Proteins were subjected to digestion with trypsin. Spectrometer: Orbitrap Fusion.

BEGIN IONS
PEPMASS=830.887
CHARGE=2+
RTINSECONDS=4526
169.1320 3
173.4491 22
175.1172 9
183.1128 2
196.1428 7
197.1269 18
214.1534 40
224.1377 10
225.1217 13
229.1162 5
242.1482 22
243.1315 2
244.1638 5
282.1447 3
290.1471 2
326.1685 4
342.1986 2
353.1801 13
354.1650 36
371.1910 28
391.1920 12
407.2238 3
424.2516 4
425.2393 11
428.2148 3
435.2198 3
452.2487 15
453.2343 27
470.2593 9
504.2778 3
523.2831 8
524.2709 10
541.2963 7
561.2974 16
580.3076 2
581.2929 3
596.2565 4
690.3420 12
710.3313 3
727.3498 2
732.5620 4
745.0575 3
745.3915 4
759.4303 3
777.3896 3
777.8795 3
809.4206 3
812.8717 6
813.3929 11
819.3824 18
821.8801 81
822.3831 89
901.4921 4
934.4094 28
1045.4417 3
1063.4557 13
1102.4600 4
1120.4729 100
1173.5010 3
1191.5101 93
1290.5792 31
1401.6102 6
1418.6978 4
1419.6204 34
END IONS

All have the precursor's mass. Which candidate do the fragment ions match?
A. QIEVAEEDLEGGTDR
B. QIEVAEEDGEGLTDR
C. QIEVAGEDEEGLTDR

Option C, QIEVAGEDEEGLTDR.

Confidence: very strong
Peak identities:
  1120.47 y10
  1191.51 y11
  822.38 precursor-H2O++ 13C
  821.88 precursor-H2O++
  214.15 a2
  354.17 b3-NH3
  1419.62 y13
  1290.58 y12
  934.41 y8
  371.19 b3
  453.23 b4-NH3
  242.15 b2
  819.38 y7
  561.30 y5
  452.25 b4-H2O
  353.18 b3-H2O
  1063.46 y9
  225.12 b2-NH3
  391.19 y3
  690.34 y6
  224.14 b2-H2O
  524.27 b5-NH3
  175.12 y1
  470.26 b4
  523.28 b5-H2O
  541.30 b5
  1401.61 y13-H2O
  229.12 int(EV)
  596.26 y11++
  1102.46 y10-H2O
  1173.50 y11-H2O
  710.33 b7-NH3
  581.29 b6-NH3
  504.28 y4
  1045.44 y9-H2O
  243.13 int(IE)
  290.15 y2
  342.20 int(IEV)
  580.31 b6-H2O